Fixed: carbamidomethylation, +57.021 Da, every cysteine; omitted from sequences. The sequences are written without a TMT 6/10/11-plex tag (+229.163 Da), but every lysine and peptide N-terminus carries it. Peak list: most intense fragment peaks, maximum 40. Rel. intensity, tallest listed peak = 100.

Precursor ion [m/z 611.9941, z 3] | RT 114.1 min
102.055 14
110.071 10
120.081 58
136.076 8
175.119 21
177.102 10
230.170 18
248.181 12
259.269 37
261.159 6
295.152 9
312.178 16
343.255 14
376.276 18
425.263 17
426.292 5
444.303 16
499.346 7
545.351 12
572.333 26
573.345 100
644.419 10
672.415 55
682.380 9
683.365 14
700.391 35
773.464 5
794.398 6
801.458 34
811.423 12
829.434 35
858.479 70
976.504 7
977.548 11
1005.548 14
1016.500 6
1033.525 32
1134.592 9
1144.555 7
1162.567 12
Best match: LTEVEGFEQFLHR (confidence 99%)
Mods: only the fixed ones
Calculated monoisotopic mass: 1832.9624 Da
Intensity explained: 87%
Cleavages seen: 12 of 12
Protein match: 2-oxoglutarate dehydrogenase E1 component (odhA, P23129)
Residues: 195-207
Species: Bacillus subtilis
Order not shown by the fragments: none
Fragment ions:
imm(E): 102.055
imm(H): 110.071
imm(F): 120.081
y1: 175.119
intact tag: 230.170
int. FL: 261.159
y2-NH3: 295.152
y2: 312.178
b1: 343.255
y3: 425.263
b2-H2O: 426.292
b2: 444.303
a3: 545.351
y4: 572.333
b3: 573.345
a4: 644.419
b4: 672.415
y5-NH3: 683.365
y5: 700.391
a5: 773.464
b5: 801.458
y6-H2O: 811.423
y6: 829.434
b6: 858.479
y7: 976.504
a7: 977.548
b7: 1005.548
y8-NH3: 1016.500
y8: 1033.525
b8: 1134.592
y9-H2O: 1144.555
y9: 1162.567

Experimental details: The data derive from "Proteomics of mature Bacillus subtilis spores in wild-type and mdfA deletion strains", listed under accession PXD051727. The sample comes from Bacillus subtilis PY79. Sample details: strain: PY79; material: mature spores; extract: high pH reversed-phase peptide fraction; fraction: 4. Protease: trypsin. Which instrument? Orbitrap Fusion.